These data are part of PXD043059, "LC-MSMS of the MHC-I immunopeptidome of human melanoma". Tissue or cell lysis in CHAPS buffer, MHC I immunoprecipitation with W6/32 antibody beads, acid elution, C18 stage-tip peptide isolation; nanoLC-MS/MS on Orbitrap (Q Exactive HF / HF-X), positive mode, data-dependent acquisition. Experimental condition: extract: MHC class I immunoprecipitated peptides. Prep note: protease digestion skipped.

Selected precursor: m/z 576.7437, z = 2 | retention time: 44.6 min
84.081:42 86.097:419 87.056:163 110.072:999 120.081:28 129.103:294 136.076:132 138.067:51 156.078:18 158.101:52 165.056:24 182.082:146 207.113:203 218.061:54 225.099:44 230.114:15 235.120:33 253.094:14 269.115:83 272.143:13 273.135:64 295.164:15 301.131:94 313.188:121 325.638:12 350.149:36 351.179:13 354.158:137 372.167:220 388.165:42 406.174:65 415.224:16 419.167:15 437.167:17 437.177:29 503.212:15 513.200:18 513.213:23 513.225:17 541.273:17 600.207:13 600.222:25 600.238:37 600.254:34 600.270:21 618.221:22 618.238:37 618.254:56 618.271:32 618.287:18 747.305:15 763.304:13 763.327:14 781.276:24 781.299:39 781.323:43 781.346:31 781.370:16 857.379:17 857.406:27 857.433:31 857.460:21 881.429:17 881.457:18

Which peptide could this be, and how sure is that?
SFHYPDHSY
Confidence: firm

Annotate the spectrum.
182.082 y1 +Y | 269.115 y2 +S | 406.174 y3 +H | 618.254 y5 +PD | 781.323 y6 +Y | 372.167 b3 +SFH | 388.165 y3-H2O | 600.238 y5-H2O | 763.304 y6-H2O | 354.158 b3-H2O | 207.113 a2 | 225.099 internal HS | 253.094 internal DH | 273.135 internal HY-CO | 301.131 internal HY | 350.149 internal PDH | 437.177 internal PDHS | 513.213 internal HYPD | 110.072 H immonium | 120.081 F immonium | 136.076 Y immonium

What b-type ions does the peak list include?
b3.